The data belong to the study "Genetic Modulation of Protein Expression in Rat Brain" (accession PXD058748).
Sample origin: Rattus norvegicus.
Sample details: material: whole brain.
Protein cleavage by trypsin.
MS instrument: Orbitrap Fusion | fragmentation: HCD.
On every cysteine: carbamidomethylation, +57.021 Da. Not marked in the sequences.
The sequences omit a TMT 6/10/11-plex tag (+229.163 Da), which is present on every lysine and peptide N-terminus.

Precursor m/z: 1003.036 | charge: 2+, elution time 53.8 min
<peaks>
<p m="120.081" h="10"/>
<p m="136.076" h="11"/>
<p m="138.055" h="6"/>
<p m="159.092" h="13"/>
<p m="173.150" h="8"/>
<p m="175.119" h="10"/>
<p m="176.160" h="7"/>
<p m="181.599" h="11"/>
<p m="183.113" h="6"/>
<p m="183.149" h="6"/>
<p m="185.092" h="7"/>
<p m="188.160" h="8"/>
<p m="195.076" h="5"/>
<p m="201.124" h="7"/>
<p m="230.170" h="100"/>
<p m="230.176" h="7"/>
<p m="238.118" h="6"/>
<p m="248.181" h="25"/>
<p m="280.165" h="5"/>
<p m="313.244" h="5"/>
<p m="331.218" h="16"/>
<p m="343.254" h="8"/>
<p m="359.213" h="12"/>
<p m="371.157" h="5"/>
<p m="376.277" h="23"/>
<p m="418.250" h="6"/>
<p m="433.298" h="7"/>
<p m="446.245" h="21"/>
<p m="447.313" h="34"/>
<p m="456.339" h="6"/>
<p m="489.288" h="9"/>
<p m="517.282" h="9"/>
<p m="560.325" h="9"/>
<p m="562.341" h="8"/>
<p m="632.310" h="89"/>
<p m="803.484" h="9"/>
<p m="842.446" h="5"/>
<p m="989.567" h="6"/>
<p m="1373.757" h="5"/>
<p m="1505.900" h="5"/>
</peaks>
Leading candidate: ESADPLSSWLQDAK - 0.99
Molecular formula: C83[13C]8H143N19[15N]2O29
Explained intensity: 69%
Bond coverage: 10 of 13
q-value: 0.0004
Observed mass: 2004.057 Da
Annotated peaks: 376.277 -> y1, 447.313 -> y2, 562.341 -> y3, 803.484 -> y5, 989.567 -> y6, 1373.757 -> y10, 359.213 -> b1, 446.245 -> b2, 517.282 -> b3, 632.310 -> b4, 842.446 -> b6, 331.218 -> a1, 418.250 -> a2, 489.288 -> a3, 183.113 -> internal LS-H2O, 201.124 -> internal LS, 371.157 -> internal SADP, 159.092 -> imm. W, 230.170 -> tag ion